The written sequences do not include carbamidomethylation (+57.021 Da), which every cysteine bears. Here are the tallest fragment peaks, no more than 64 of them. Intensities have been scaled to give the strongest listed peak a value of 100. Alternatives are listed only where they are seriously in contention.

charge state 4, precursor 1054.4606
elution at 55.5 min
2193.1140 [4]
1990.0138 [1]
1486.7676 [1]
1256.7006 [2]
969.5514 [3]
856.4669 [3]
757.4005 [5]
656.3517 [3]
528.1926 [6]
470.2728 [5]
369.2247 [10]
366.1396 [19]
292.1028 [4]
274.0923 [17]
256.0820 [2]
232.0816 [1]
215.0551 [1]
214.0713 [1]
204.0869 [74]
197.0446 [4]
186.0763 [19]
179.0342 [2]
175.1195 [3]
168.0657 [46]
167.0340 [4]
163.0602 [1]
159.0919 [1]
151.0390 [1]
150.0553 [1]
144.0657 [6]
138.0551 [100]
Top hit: FINETESTVIVTWTPPR carrying about 2223 Da of N-glycan of unsettled composition, taking the precursor as the M+2 isotope peak
Match confidence: probable, 90%
Precursor neutral mass: 4213.813 Da
Annotated peaks:
2193.1140 [4] Y1
1990.0138 [1] Y0
1486.7676 [1] n/a
1256.7006 [2] y11
969.5514 [3] y8
856.4669 [3] y7
757.4005 [5] y6
656.3517 [3] y5
528.1926 [6] Hex2HexNAc
470.2728 [5] y4
369.2247 [10] y3
366.1396 [19] HexHexNAc
292.1028 [4] n/a
274.0923 [17] n/a
256.0820 [2] n/a
232.0816 [1] n/a
215.0551 [1] n/a
214.0713 [1] n/a
204.0869 [74] HexNAc
197.0446 [4] n/a
186.0763 [19] HexNAc-H2O
179.0342 [2] n/a
175.1195 [3] y1
168.0657 [46] HexNAc-2H2O
167.0340 [4] n/a
163.0602 [1] n/a
159.0919 [1] immonium W
151.0390 [1] n/a
150.0553 [1] n/a
144.0657 [6] HexNAc fragment
138.0551 [100] HexNAc fragment

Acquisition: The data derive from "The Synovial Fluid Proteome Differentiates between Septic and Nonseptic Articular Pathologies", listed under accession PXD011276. Material from Equus caballus was analysed. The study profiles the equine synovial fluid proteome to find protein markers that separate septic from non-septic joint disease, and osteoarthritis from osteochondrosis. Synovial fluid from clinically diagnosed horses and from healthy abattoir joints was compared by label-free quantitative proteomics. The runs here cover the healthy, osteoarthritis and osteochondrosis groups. Synovial fluid treated with hyaluronidase, low-abundance proteins enriched with ProteoMiner beads, on-bead trypsin digestion with RapiGest; nano-LC C18 2 h gradient, Q Exactive HF positive DDA top12 HCD; Progenesis QI label-free quantification. Sample conditions: material: synovial fluid; health: osteoarthritis; extract: ProteoMiner low-abundance protein enrichment, on-bead tryptic digest. The protease used was trypsin.